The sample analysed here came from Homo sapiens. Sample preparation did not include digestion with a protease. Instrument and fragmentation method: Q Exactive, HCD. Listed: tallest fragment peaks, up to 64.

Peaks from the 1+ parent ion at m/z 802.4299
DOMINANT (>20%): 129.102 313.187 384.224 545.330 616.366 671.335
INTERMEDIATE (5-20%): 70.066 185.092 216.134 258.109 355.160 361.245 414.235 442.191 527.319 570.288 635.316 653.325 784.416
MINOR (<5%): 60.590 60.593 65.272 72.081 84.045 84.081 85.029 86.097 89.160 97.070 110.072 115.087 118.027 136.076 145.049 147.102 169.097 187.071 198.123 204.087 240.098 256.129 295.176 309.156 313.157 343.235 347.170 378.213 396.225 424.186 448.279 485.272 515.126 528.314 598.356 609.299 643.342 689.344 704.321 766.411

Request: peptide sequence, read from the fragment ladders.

The precursor ion (m/z 802.4299, charge 1+) has a neutral mass of 801.423 Da.

With water plus a proton (19.018) as the starting point, the y ladder from the C-terminus reads:
y? 361.245: +342.227 = a gap of unknown composition
y? 448.279: +87.034 = S
y? 545.330: +97.051 = P
y? 616.366: +71.036 = A
From the final y ion to the full peptide (MH+): 186.06 = possibly W, or A + D, or E + G

b ions, from the N-terminus, starting at a proton (1.007):
b? 187.071: +186.064 = possibly W, or A + D, or E + G
b? 258.109: +71.038 = A
b? 355.160: +97.051 = P
b? 442.191: +87.031 = S
b? 570.288: +128.097 = K
b? 671.335: +101.047 = T
The last b ion falls 113.08 short of MH+ minus water, which corresponds to L/I

These singly charged ions give only part of the sequence: <186.064>APSKTL. Read L as L or I.

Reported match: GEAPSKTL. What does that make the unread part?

186.064 Da is GE, whose residues add up to 186.064.
The peptide's calculated mass is 801.423 Da.

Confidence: confident
Peak assignments:
immonium P	70.066
immonium E-H2O	84.045
immonium K-NH3	84.081
immonium L/I	86.097
internal-AP	169.097
internal-PS	185.092
b2	187.071
internal-SK-H2O	198.123
internal-SK	216.134
internal-APS	256.129
b3	258.109
internal-PSK-H2O	295.176
internal-PSK	313.187
y3-H2O	343.235
b4	355.160
y3	361.245
internal-APSK	384.224
internal-PSKT	414.235
b5-H2O	424.186
b5	442.191
y4	448.279
y5-H2O	527.319
y5	545.330
b6	570.288
y6-H2O	598.356
y6	616.366
a7	643.342
b7-H2O	653.325
b7	671.335
prec-H2O	784.416